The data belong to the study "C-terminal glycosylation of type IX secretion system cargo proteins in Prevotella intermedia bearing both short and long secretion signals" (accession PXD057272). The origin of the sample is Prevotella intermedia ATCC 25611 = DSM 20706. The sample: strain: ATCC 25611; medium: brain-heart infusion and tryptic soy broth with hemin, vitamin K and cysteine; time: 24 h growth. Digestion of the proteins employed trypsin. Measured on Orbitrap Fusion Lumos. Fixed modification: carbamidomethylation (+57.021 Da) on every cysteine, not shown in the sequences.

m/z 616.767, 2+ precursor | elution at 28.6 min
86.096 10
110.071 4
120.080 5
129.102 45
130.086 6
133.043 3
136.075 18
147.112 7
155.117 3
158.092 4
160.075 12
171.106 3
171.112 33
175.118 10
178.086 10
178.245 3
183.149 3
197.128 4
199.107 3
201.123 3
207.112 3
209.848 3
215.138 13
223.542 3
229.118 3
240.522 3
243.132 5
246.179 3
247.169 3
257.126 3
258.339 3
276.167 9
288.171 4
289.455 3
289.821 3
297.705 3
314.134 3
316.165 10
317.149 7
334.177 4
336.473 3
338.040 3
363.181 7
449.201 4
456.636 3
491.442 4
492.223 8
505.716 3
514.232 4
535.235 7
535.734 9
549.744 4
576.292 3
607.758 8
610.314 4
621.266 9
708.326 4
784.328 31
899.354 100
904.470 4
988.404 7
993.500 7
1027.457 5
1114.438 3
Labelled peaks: 136.075 imm. Y; 158.092 y1-17; 175.118 y1; 178.086 a1; 316.165 b2-18; 317.149 b2-17; 334.177 b2; 363.181 y3; 449.201 b3; 492.223 y4; 505.716 y8-17^2+; 514.232 y8^2+; 607.758 precursor-18^2+; 621.266 y5; 784.328 y6; 899.354 y7; 1027.457 y8
Potential peptides:
#1 (+42.01)-YKDYEEGMR	85%
Molecular formula: C53H77N13O19S
Calculated mass: 1231.5179 Da
Explained intensity: 46%
Order not shown by the fragments: G7-M8